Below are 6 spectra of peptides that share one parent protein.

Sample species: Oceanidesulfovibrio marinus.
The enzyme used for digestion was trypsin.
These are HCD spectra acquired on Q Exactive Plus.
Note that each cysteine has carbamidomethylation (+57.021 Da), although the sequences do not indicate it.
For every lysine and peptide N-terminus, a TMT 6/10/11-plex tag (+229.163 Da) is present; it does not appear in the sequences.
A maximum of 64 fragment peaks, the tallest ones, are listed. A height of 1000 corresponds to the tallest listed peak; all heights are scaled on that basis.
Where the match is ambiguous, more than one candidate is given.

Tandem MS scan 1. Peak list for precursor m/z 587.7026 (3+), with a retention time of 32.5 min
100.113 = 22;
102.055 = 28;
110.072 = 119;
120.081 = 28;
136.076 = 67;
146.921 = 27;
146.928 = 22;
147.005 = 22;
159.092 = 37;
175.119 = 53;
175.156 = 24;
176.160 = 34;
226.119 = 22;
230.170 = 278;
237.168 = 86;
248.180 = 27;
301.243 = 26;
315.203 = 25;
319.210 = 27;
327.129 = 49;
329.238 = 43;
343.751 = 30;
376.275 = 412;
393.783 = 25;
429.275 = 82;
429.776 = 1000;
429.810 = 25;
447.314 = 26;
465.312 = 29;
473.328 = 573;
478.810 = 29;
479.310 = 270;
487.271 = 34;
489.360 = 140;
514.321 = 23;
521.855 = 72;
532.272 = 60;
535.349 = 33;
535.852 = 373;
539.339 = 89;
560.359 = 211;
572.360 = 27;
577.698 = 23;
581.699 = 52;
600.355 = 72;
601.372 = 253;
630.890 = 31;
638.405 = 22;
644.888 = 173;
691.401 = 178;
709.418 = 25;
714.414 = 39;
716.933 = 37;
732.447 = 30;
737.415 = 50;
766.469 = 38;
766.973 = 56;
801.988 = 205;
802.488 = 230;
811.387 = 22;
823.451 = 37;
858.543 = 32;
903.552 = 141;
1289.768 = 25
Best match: VKGDVLMSPK
Match probability: 99%
Also possible: none in contention
Matched peaks:
- intact tag, 230.170
- y2^2, 237.168
- a1, 301.243
- b1, 329.238
- b2^2, 343.751
- y1, 376.275
- b4^2, 429.776
- y2, 473.328
- b5^2, 479.310
- b6^2, 535.852
- y3, 560.359
- p-H2O^3, 581.699
- b7^2, 601.372
- b8^2, 644.888
- y4, 691.401
- y9^2, 716.933
- b4, 858.543
- y6, 903.552

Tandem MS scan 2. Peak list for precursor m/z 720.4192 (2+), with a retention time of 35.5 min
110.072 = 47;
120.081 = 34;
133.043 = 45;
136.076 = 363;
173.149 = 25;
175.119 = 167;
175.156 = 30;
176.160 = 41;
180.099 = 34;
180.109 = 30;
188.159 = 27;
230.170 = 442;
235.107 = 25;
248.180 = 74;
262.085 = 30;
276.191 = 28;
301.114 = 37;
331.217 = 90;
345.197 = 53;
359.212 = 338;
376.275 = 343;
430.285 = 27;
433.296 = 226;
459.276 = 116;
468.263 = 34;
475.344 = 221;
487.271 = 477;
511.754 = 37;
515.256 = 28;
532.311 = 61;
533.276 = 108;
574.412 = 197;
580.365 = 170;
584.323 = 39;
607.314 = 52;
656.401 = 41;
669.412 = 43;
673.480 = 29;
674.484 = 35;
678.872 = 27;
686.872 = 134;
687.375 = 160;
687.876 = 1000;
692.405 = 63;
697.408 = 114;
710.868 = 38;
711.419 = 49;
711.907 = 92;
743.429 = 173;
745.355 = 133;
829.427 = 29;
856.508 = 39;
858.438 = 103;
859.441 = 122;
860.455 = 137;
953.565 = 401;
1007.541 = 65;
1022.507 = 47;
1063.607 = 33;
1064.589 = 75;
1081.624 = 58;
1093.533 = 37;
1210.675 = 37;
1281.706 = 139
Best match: EQPIYFGK
Match probability: 99%
Also possible: none in contention
Matched peaks:
- immonium F, 120.081
- immonium Y, 136.076
- intact tag, 230.170
- a1, 331.217
- b1, 359.212
- y1, 376.275
- y2, 433.296
- a2, 459.276
- b2, 487.271
- y3, 580.365
- b3, 584.323
- a4, 669.412
- b4, 697.408
- p-H2O^2, 711.419
- p-NH3^2, 711.907
- y4, 743.429
- y5, 856.508
- y6, 953.565
- b6, 1007.541
- y7-NH3, 1064.589
- y7, 1081.624

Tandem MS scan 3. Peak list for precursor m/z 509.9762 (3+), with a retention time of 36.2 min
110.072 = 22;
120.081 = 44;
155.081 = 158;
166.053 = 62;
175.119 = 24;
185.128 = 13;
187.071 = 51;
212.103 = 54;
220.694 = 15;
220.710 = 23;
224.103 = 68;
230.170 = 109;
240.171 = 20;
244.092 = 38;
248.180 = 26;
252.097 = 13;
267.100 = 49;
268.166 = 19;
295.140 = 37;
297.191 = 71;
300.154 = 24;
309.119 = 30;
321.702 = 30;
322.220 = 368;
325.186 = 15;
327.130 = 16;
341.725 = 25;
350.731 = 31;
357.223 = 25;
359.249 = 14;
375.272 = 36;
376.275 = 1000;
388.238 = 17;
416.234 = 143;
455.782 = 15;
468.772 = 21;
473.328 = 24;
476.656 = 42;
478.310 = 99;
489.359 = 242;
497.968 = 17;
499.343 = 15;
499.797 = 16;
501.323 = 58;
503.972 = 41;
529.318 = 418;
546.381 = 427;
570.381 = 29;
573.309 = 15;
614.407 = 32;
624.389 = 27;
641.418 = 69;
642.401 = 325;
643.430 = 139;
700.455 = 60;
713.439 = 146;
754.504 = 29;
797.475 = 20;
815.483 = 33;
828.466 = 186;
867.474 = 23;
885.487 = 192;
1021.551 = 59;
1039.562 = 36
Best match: GEILADGPGIK
Match probability: 99%
Also possible: none in contention
Matched peaks:
- int GP, 155.081
- int LA, 185.128
- int AD, 187.071
- int GPG, 212.103
- intact tag, 230.170
- int ADG, 244.092
- int PGI, 268.166
- int LAD, 300.154
- y4^2, 322.220
- int GPGI, 325.186
- int DGPG, 327.130
- y5^2, 350.731
- y1-NH3, 359.249
- y1, 376.275
- a2, 388.238
- b2, 416.234
- y2, 489.359
- a3, 501.323
- p-H2O^3, 503.972
- b3, 529.318
- y3, 546.381
- a4, 614.407
- b4-H2O, 624.389
- b4, 642.401
- y4, 643.430
- y5, 700.455
- b5, 713.439
- y6-H2O, 797.475
- y6, 815.483
- b6, 828.466
- b7-H2O, 867.474
- b7, 885.487
- b9-H2O, 1021.551
- b9, 1039.562

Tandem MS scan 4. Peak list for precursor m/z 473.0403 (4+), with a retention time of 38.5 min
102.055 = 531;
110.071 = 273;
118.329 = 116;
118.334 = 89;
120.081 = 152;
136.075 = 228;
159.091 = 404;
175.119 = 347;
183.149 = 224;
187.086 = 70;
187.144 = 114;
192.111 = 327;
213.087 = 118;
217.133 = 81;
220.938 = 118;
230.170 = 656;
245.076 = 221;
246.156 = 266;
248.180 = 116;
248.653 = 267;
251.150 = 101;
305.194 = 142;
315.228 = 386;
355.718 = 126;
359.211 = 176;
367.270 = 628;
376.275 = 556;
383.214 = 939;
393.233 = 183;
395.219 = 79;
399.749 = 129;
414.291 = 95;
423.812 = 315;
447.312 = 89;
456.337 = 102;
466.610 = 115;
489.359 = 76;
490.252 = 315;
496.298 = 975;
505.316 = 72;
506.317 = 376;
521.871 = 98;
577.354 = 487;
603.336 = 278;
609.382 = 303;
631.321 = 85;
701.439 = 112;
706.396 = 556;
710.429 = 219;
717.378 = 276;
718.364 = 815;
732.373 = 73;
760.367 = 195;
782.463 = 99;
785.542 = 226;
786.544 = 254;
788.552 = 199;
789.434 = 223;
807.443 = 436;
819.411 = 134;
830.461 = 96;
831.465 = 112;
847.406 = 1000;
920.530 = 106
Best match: EMLDEVPIKK
Match probability: 99%
Also possible: none in contention
Matched peaks:
- immonium E, 102.055
- intact tag, 230.170
- y4^3, 315.228
- b1, 359.211
- y2^2, 367.270
- y1, 376.275
- y3^2, 423.812
- b2, 490.252
- y5^2, 521.871
- b3, 603.336
- b4, 718.364
- a5, 819.411
- b5, 847.406
Probably co-isolated: YLAETLLHAR/3 at m/z 472.61, with y1 175.119, y2 246.156, y3 383.214, y4 496.298, b2 506.317, b3 577.354, y5 609.382, b4 706.396, y6 710.429, b5 807.443, b6 920.530

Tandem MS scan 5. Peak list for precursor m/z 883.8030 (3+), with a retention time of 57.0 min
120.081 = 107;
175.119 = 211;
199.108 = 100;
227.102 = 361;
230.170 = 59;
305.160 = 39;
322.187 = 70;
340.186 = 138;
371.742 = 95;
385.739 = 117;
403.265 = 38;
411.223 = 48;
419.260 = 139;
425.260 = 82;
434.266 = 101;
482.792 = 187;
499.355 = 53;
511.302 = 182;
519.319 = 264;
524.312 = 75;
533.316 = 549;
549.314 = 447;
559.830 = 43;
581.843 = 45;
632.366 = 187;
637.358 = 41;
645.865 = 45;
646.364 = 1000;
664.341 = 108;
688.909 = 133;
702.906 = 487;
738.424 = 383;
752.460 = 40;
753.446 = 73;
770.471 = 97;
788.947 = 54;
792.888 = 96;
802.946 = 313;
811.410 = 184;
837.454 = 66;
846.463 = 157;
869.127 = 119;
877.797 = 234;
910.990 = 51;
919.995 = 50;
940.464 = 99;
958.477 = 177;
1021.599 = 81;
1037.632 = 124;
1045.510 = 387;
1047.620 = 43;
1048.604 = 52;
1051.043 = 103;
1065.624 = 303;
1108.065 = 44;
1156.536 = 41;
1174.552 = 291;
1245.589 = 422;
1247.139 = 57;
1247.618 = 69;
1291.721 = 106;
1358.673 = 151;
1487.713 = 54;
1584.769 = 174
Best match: LRPSSPPTPEIAESFFDNLFR
Match probability: 99%
Also possible: none in contention
Matched peaks:
- immonium F, 120.081
- y1, 175.119
- int PT, 199.108
- int PE, 227.102
- intact tag, 230.170
- y2-NH3, 305.160
- y2, 322.187
- int PEI, 340.186
- b5^2, 385.739
- int PEIA, 411.223
- b6-H2O^2, 425.260
- b6^2, 434.266
- b7^2, 482.792
- b2, 499.355
- b8-H2O^2, 524.312
- b8^2, 533.316
- y4, 549.314
- b9^2, 581.843
- b10-H2O^2, 637.358
- b10^2, 646.364
- y5, 664.341
- b11^2, 702.906
- b12^2, 738.424
- b5-H2O, 752.460
- b5-NH3, 753.446
- b5, 770.471
- y13^2, 792.888
- b13^2, 802.946
- y6, 811.410
- b14-H2O^2, 837.454
- b14^2, 846.463
- p-H2O^3, 877.797
- b15-H2O^2, 910.990
- b15^2, 919.995
- y16^2, 940.464
- y7, 958.477
- a8, 1037.632
- y8, 1045.510
- b8-H2O, 1047.620
- b8-NH3, 1048.604
- b17^2, 1051.043
- b8, 1065.624
- b18^2, 1108.065
- y9-H2O, 1156.536
- y9, 1174.552
- y10, 1245.589
- b10, 1291.721
- y11, 1358.673
- y12, 1487.713
- y13, 1584.769

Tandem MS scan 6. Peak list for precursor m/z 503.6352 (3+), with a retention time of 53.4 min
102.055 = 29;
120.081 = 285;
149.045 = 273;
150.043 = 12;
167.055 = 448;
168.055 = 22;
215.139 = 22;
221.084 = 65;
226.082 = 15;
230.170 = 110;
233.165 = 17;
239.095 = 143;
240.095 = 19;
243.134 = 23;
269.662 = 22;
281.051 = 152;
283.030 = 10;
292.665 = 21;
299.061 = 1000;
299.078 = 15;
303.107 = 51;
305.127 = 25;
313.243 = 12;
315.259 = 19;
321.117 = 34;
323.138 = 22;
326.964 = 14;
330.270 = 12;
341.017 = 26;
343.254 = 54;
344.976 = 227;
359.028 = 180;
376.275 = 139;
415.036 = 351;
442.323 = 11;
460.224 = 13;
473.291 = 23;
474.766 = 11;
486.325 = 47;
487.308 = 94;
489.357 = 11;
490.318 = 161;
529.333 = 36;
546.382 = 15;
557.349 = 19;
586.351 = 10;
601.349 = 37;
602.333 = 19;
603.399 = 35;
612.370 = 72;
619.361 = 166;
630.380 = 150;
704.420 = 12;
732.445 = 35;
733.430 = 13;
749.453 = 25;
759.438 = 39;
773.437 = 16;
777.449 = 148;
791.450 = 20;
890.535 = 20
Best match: IWTFIENK
Match probability: 99%
Also possible: none in contention
Matched peaks:
- immonium E, 102.055
- immonium F, 120.081
- intact tag, 230.170
- a1, 315.259
- b1, 343.254
- y1, 376.275
- y2-NH3, 473.291
- y2, 490.318
- b2, 529.333
- y3-H2O, 601.349
- y3-NH3, 602.333
- b3-H2O, 612.370
- y3, 619.361
- b3, 630.380
- y4, 732.445
- a4, 749.453
- b4-H2O, 759.438
- b4, 777.449
- b5, 890.535
Probably co-isolated: IVDFSLGGLK/3 at m/z 502.98, with b2 442.323, y2 489.357, y3 546.382, b3 557.349, y4 603.399, b4 704.420, b5 791.450

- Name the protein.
  DNA-directed RNA polymerase subunit beta (rpoB, A0ABX6NLD5).

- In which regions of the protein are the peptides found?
  EQPIYFGK (117-124), LRPSSPPTPEIAESFFDNLFR (369-389), VKGDVLMSPK (637-646), GEILADGPGIK (780-790), IWTFIENK (975-982), EMLDEVPIKK (1007-1016).

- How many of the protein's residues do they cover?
  5% coverage, from 68 of 1367 residues.